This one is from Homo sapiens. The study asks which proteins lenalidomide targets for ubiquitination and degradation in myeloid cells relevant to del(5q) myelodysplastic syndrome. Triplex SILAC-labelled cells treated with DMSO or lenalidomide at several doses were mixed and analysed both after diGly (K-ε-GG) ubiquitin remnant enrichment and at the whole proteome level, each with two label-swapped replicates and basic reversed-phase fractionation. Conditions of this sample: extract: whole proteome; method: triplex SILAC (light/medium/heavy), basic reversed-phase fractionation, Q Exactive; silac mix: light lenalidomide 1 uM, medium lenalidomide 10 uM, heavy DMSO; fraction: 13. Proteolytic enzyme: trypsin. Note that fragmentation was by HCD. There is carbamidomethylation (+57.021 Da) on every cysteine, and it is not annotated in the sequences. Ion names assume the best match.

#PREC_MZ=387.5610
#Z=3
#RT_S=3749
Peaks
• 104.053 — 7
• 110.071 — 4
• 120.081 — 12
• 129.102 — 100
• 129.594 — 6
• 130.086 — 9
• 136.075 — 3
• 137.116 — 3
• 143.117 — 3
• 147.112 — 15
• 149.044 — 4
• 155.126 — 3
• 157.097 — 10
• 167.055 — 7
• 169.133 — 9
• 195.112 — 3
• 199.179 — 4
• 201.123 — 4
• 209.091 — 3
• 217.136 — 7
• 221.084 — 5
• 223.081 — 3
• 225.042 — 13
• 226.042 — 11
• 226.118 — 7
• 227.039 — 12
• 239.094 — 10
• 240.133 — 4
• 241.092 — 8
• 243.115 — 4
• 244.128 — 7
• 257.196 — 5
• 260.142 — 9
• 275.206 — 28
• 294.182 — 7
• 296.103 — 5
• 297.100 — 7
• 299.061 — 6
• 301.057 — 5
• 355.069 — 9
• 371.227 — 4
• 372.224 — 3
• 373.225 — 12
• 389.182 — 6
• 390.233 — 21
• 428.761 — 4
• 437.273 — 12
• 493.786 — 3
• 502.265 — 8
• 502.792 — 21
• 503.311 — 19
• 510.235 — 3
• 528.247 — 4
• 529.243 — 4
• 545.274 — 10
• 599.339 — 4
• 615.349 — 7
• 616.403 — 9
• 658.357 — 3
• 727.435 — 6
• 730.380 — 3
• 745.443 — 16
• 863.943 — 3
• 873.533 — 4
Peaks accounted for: 147.112 -> y1 +K, 275.206 -> y2 +K, 390.233 -> y3 +D, 616.403 -> y5 +IL, 745.443 -> y6 +E, 373.225 -> y6^2, 873.533 -> y7 +K, 437.273 -> y7^2, 502.792 -> y8^2 +M, 157.097 -> b1 +(carb)-L, 545.274 -> b4 +MKE, 658.357 -> b5 +I, 130.086 -> y1-NH3, 257.196 -> y2-H2O, 129.594 -> y2-NH3^2, 372.224 -> y3-H2O, 727.435 -> y6-H2O, 428.761 -> y7-NH3^2, 493.786 -> y8-H2O^2, 528.247 -> b4-NH3, 129.102 -> a1, 260.142 -> a2, 244.128 -> internal DK, 371.227 -> internal KEI, 389.182 -> internal MKE, 502.265 -> internal MKEI, 104.053 -> immonium M
Interpretation: (carb)-LMKEILDKK - 99%
Theoretical neutral mass: 1159.6635 Da; Explained intensity: 60%; Measured neutral mass: 1159.661 Da